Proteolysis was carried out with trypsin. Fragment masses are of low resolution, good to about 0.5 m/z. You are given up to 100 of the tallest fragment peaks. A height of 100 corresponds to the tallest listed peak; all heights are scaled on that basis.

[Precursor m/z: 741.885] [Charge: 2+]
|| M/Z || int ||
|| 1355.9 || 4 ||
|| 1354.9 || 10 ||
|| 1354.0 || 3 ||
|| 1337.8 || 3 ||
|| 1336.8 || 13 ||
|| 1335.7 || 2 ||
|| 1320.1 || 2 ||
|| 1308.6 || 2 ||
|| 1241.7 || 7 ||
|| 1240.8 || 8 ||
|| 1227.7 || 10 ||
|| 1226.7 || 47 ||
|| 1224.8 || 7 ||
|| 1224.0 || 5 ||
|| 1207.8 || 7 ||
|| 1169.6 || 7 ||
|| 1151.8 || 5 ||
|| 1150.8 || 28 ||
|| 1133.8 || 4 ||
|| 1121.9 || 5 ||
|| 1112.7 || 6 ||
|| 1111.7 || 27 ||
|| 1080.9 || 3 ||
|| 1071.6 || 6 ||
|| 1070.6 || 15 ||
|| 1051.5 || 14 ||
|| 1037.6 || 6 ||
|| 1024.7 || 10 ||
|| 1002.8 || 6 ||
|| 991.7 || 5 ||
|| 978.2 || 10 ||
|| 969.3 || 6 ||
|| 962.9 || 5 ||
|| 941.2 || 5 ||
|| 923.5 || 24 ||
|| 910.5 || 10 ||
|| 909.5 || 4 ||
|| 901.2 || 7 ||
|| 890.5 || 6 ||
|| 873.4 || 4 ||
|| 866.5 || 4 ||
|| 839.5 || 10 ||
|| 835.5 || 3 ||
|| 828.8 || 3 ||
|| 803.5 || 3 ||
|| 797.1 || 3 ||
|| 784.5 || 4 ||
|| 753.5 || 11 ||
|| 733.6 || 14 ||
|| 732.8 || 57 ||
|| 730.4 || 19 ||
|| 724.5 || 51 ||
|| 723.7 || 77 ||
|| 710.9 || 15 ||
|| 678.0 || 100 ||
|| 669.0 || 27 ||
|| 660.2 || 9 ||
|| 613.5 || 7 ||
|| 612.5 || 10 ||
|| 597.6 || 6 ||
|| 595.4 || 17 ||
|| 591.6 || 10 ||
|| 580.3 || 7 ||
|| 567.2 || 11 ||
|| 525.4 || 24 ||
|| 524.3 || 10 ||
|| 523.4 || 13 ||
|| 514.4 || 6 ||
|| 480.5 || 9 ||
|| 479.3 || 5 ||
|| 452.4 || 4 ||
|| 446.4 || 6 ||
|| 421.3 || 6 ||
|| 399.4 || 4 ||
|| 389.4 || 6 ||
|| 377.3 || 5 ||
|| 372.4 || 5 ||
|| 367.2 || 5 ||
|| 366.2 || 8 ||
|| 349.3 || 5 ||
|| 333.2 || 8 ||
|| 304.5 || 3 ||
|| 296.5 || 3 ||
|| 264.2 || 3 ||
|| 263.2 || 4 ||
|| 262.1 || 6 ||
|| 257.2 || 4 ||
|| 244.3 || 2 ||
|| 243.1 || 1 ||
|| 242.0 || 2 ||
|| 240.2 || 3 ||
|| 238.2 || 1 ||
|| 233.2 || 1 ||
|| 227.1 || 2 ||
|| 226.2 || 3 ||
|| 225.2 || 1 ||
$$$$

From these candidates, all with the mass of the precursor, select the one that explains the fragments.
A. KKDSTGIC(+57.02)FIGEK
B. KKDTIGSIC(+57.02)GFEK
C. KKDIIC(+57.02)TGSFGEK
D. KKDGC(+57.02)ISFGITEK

Answer: A

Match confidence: 99%
Interpreted peaks: 678.0 y12^2+, 732.8 prec-H2O^2+, 1226.7 y11, 1150.8 b10, 669.0 b12^2+ or y12-H2O^2+, 1111.7 y10, 923.5 y8, 730.4 b7, 1336.8 b12, 753.5 y6, 1227.7 y11 13C, 1024.7 y9, 1354.9 y12, 333.2 y3, 1207.8 b11, 446.4 y4, 1037.6 b9, 1112.7 y10 13C, 890.5 b8, 377.3 y6^2+, 372.4 b3, 1151.8 b10 13C, 257.2 b2, 866.5 y7, 1355.9 y12 13C, 1133.8 b10-NH3, 240.2 b2-NH3